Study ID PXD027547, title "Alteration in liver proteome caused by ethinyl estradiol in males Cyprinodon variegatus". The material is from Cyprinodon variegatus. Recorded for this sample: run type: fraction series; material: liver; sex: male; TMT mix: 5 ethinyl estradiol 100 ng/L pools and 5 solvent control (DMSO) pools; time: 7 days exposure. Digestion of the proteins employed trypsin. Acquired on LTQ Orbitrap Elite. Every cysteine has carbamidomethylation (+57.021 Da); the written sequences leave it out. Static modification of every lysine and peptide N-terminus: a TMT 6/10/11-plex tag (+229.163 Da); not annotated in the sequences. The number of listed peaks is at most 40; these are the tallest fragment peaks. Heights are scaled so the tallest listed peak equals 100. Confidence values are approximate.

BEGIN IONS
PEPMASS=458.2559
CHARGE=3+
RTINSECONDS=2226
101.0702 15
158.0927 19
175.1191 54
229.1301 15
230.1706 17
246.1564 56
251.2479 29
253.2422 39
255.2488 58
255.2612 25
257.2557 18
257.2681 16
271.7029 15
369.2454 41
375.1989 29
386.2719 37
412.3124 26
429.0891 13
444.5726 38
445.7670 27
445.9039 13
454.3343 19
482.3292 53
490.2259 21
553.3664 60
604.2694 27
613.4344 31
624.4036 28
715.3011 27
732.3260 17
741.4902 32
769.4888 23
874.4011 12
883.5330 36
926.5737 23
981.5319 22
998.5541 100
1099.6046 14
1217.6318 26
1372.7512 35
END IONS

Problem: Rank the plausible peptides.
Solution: RLAAQNDEAR
Probability correct: 0.99

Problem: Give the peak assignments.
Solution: 101.0702 = immonium Q; 158.0927 = y1-NH3; 175.1191 = y1; 229.1301 = y2-NH3; 230.1706 = cleaved tag; 246.1564 = y2; 375.1989 = y3; 386.2719 = b1; 482.3292 = b2-NH3; 490.2259 = y4; 553.3664 = b3-NH3; 604.2694 = y5; 624.4036 = b4-NH3; 715.3011 = y6-NH3; 732.3260 = y6; 741.4902 = a5; 769.4888 = b5; 874.4011 = y8; 883.5330 = b6; 981.5319 = b7-NH3; 998.5541 = b7; 1372.7512 = precursor

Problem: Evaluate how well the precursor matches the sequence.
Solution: Calculated m/z: 458.2547; error: +2.7 ppm.

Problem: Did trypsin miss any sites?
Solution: 1; cleavage was missed after R1.